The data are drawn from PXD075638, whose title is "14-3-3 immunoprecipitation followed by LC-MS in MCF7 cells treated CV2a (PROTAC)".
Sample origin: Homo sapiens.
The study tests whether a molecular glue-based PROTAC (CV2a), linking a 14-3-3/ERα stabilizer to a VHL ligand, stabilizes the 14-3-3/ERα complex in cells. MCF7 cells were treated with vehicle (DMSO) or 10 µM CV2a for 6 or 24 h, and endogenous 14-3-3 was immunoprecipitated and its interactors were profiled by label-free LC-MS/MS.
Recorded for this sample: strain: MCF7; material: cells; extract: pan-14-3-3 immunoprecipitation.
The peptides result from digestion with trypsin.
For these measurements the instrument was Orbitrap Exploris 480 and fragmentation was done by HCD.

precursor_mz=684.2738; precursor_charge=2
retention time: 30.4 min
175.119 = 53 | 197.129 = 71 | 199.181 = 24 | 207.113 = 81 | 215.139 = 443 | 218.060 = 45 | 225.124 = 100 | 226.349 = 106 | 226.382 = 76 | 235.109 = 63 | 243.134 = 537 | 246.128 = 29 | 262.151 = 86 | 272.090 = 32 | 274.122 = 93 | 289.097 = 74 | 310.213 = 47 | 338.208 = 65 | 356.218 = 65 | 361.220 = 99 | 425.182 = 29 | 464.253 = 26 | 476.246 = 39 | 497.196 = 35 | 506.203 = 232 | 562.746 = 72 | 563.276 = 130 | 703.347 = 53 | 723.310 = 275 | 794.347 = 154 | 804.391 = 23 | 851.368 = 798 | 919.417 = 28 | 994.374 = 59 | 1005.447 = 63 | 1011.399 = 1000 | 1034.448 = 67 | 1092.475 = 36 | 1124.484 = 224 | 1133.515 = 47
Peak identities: y8 (1005.447), y9 (1092.475)
Peptide: DC[+57.0215]SPTC[+57.0215]WEQGK (confidence 60%)
Observed mass: 1366.533 Da
Probable second peptide in the scan: ELIC[+57.0215]GAC[+57.0215]SDVSR, charge 2, m/z 683.81; its peaks: y1 (175.119), b2 (243.134), y2 (262.151), b3 (356.218), y3 (361.220), y4 (476.246), y5 (563.276), y6 (723.310), y7 (794.347), y8 (851.368), y9 (1011.399), y10 (1124.484)